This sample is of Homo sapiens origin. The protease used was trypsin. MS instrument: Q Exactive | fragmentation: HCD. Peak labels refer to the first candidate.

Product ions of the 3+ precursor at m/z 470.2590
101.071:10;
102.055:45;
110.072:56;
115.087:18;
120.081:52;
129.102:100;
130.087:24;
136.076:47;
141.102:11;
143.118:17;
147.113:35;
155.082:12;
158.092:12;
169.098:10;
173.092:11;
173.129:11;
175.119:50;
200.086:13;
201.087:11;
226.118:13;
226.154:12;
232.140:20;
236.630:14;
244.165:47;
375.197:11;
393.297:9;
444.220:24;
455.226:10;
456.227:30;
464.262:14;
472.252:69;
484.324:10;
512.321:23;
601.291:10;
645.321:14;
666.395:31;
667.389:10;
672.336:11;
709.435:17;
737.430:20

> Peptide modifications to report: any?
Negative.

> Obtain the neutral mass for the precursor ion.
Subtract 1.00728 from the m/z and multiply the result by 3: 1407.755 Da.

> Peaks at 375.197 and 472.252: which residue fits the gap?
A gap of 97.055 fits proline (P), residue mass 97.053.

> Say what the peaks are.
y_1 at 175.119, y_3 at 375.197, y_4 at 472.252, y_4++ at 236.630, y_5 at 601.291, y_6 at 672.336, b_4 at 512.321, b_6 at 666.395, b_7 at 737.430, y_1-NH3 at 158.092, y_4-NH3 at 455.226, a_4 at 484.324, a_7 at 709.435, internal PGA at 226.118, Imm-E at 102.055

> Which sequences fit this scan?
1. RLLEPGAAEPAER (prob. 0.99)